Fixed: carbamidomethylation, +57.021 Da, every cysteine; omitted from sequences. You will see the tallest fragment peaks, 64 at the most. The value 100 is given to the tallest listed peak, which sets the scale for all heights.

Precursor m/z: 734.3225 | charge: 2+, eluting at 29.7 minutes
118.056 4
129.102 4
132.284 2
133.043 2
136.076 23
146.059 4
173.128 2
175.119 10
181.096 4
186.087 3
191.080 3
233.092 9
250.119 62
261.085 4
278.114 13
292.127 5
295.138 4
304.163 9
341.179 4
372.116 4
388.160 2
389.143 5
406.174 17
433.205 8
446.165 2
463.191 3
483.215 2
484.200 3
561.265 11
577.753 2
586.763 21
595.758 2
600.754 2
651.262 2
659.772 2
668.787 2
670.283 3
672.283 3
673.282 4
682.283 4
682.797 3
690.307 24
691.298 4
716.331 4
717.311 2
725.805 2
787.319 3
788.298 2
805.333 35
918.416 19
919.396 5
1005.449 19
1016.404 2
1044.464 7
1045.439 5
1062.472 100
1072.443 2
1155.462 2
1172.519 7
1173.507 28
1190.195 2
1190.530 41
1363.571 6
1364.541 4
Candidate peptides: {"NYQGSLDEQEER": 0.99}
Modified residues: none
Monoisotopic mass: 1466.6274 Da
Mass error: +2.1 ppm
Matched intensity: 82%
Bond coverage: 10 of 11
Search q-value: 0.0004
Neutral mass: 1466.630 Da
Peak labels: 1062.472 is y9, 250.119 is a2, 1190.530 is y10, 805.333 is y6, 1173.507 is y10-17, 690.307 is y5, 136.076 is Imm-Y, 586.763 is y10-18(2+), 1005.449 is y8, 918.416 is y7, 406.174 is b3, 278.114 is b2, 561.265 is y4, 175.119 is y1, 304.163 is y2, 433.205 is y3, 1044.464 is y9-18, 1172.519 is y10-18, 292.127 is int. YQ, 1045.439 is y9-17, 389.143 is b3-17, 673.282 is y5-17, 261.085 is b2-17, 186.087 is int. QG, 787.319 is y6-18, 463.191 is b4, 388.160 is b3-18, 668.787 is y11-17(2+), 725.805 is parent-17(2+), 446.165 is b4-17

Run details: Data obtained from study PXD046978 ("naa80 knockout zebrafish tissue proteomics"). Derived from Danio rerio. Zebrafish carrying CRISPR knockout alleles of naa80, the actin N-terminal acetyltransferase, were used to test whether Naa80 acetylates actins in vivo. Skeletal muscle, heart and gut from wild-type, heterozygous and homozygous (two allele) adult fish were analysed by shotgun proteomics to read actin N-terminal acetylation status. Sample details: material: gut; genotype: wild type. The proteins were cleaved with trypsin. Instrument: Orbitrap Exploris 480, HCD.